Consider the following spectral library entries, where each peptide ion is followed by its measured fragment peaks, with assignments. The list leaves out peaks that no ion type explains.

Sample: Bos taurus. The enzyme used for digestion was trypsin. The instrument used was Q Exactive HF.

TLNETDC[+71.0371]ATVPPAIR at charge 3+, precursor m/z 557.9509
169.097 <18>[int. PA] 173.129 <44>[int. TV-CO]
175.119 <76>[y1] 187.144 <316>[a2]
197.127 <14>[b2-H2O] 200.139 <22>[int. LN-CO]
201.123 <14>[int. TV] 215.139 <91>[b2]
216.098 <14>[int. NE-CO] 226.082 <18>[int. NE-H2O]
228.134 <25>[int. LN] 228.650 <38>[y4++]
244.093 <51>[int. NE] 266.150 <14>[int. PPA]
277.177 <340>[y5++] 327.130 <13>[int. NET-H2O]
329.128 <42>[int. C[+71.0371]AT-H2O] 329.182 <25>[b3]
345.139 <21>[int. NET] 347.137 <16>[int. C[+71.0371]AT]
359.240 <19>[y3] 379.233 <20>[int. PPAI]
439.266 <21>[y4-NH3] 456.292 <210>[y4]
458.226 <33>[b4] 460.168 <43>[int. NETD]
536.320 <52>[y5-NH3] 541.262 <20>[b5-H2O]
553.345 <999>[y5] 652.413 <107>[y6]
674.303 <52>[b6] 753.461 <108>[y7]
806.486 <14>[y8-H2O] 824.499 <26>[y8]
848.349 <23>[b7] 901.370 <16>[b8-H2O]
1002.416 <39>[b9-H2O]
Probability: 99%